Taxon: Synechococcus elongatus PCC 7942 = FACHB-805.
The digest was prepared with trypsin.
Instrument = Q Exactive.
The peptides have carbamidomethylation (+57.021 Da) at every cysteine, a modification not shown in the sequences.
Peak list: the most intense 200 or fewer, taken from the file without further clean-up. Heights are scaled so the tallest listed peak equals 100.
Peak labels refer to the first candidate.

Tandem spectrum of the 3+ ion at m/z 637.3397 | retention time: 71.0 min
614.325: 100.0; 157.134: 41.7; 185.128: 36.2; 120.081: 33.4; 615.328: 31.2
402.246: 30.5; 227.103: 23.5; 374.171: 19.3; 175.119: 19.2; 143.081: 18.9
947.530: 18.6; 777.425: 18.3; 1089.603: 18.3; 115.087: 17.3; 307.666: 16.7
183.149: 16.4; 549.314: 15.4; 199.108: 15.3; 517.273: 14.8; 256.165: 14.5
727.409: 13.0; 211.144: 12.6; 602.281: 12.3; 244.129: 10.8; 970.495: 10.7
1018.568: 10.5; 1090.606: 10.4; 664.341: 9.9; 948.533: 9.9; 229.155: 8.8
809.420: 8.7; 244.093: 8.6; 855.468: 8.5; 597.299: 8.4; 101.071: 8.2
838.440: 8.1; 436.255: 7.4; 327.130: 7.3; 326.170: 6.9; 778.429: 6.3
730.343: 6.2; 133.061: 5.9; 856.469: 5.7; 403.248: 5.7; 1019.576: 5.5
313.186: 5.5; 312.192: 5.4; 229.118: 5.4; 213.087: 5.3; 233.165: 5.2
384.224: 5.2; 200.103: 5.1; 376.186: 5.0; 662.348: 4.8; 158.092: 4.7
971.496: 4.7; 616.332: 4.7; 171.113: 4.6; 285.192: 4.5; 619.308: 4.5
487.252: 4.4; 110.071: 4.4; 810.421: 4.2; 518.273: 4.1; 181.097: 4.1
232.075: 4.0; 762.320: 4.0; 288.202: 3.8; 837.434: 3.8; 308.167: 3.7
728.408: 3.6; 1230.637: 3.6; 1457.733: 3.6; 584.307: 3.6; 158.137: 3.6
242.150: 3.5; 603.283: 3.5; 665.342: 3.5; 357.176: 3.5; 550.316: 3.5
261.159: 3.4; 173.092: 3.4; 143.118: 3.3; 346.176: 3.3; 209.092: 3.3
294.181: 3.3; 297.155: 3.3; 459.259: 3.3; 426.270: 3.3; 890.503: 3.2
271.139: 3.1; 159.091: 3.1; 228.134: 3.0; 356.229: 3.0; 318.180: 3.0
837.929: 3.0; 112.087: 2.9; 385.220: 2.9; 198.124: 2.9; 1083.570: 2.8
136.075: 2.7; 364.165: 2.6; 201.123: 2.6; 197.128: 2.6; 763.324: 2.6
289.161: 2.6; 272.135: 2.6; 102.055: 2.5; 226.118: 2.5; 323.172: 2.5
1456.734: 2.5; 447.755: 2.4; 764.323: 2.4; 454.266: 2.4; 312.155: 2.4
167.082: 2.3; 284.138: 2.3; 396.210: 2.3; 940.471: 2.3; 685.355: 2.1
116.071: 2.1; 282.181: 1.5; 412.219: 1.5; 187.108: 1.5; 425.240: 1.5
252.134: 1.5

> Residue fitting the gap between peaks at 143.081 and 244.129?
Delta = 101.048; match: threonine (T) (residue mass 101.048).

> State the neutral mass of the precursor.
The m/z less the proton mass (1.00728), all multiplied by 3, is 1908.997 Da.

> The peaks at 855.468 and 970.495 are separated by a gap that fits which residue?
Taking the difference yields 115.027, in agreement with aspartate (D), residue mass 115.027.

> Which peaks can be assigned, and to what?
y1	175.119
y2	288.202
y3	402.246
y4	517.273
y5	614.325
y5++	307.666
y6	727.409
y7	855.468
y8	970.495
y9	1083.570
y10	1230.637
y12	1456.734
b2	143.081
b3	244.129
b5	454.266
y1-NH3	158.092
y3-NH3	385.220
y5-NH3	597.299
y7-NH3	838.440
b3-H2O	226.118
b4-H2O	323.172
b5-H2O	436.255
b7-H2O	662.348
b8-H2O	809.420
a2	115.087
a5	426.270
int. TP-CO	171.113
int. AT	173.092
int. TP-H2O	181.097
int. PL-CO	183.149
int. TP	199.108
int. LD-CO	201.123
int. PE-H2O	209.092
int. PL	211.144
int. PD	213.087
int. PE	227.103
int. NL	228.134
int. LD	229.118
int. FL-CO	233.165
int. QL	242.150
int. DQ	244.093
int. FL	261.159
int. TPL-H2O	294.181
int. TPL	312.192
int. LPD	326.170
int. PDN	327.130
int. LDQ	357.176
int. PEF	374.171
int. FLD	376.186
int. LPEF	487.252
int. PLPEF	584.307
int. PEFLD	602.281
int. PEFLDQ	730.343
immonium Q	101.071
immonium E	102.055
immonium R-NH3	112.087
immonium F	120.081
y5++ M+1	308.167
y3 M+1	403.248
y4 M+1	518.273
int. PEFLD M+1	603.283
y5 M+1	615.328
y5 M+2	616.332
y6 M+1	728.408
b8-H2O M+1	810.421
y7 M+1	856.469
y8 M+1	971.496
y12 M+1	1457.733

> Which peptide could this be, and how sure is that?
1. AATPLPEFLDQLPDNLR (0.99)

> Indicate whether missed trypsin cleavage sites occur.
Missed cleavages: none.